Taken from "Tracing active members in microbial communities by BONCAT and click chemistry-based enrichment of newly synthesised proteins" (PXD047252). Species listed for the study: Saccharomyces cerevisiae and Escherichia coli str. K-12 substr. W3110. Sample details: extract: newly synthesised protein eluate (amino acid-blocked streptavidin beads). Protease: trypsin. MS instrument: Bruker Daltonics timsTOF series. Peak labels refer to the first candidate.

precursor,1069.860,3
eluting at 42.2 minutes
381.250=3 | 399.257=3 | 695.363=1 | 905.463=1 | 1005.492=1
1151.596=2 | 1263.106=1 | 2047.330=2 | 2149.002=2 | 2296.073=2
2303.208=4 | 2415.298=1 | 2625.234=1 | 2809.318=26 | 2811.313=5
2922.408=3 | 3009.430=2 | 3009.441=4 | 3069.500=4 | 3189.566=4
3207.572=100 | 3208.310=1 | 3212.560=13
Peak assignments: 381.250: b4-H2O | 399.257: b4 | 2149.002: y19 | 2296.073: y20 | 2625.234: y23 | 2809.318: y25 | 2922.408: y26 | 3009.441: y27 | 3207.572: precursor
Leading candidate: VVSLPSTDIFDAQDEEYRESVLPSNVAAR
Confidence: 0.60
Also possible: other (prob. 0.40)
Observed mass: 3206.558 Da